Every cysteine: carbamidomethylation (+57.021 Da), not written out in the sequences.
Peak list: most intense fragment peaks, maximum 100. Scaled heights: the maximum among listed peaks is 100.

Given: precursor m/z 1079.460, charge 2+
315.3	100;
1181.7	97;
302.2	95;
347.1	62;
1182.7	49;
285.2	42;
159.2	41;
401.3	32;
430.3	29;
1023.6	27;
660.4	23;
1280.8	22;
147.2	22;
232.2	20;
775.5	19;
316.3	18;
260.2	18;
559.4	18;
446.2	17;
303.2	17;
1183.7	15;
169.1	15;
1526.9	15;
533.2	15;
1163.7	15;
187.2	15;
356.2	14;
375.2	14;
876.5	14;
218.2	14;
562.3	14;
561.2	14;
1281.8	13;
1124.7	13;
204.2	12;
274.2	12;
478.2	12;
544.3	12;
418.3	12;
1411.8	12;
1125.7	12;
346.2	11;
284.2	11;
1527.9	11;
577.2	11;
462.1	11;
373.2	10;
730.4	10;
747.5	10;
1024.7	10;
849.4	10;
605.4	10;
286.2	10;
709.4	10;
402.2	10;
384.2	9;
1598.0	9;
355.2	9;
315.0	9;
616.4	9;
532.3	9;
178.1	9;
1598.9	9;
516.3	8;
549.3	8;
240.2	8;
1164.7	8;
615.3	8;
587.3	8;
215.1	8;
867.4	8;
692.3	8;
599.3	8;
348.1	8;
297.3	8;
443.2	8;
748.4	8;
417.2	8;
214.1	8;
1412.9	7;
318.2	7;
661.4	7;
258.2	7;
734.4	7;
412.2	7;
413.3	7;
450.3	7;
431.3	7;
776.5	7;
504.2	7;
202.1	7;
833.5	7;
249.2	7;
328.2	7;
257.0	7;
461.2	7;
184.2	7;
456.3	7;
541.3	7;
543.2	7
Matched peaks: 147.2 [y1+], 218.2 [y2+], 315.3 [y3+], 430.3 [y4+], 559.4 [y5+], 660.4 [y6+], 775.5 [y7+], 876.5 [y8+], 1023.6 [y9+], 1124.7 [y10+], 1181.7 [y11+], 1280.8 [y12+], 1411.8 [y13+], 1526.9 [y14+], 302.2 [b2+], 401.3 [b3+], 561.2 [b4+], 297.3 [y3-H2O+], 541.3 [y5-H2O+], 284.2 [b2-H2O+], 543.2 [b4-H2O+], 274.2 [a2+], 373.2 [a3+], 533.2 [a4+], 402.2 [b3+ M+1], 431.3 [y4+ M+1], 661.4 [y6+ M+1], 776.5 [y7+ M+1], 1024.7 [y9+ M+1], 1125.7 [y10+ M+1], 1182.7 [y11+ M+1], 1281.8 [y12+ M+1], 1412.9 [y13+ M+1], 1527.9 [y14+ M+1]
Ranking:
1. WDVCADMVGTFTDTEDPAK (confidence 99%)
Elemental formula: C92H136N22O34S2; Monoisotopic mass: 2156.9031 Da; Matched intensity: 50%; Neutral mass: 2156.905 Da; Order taken from the database: W1-D2

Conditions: enzyme=trypsin. Fragmented by HCD. The fragment scans are low resolution (about ±0.5 m/z).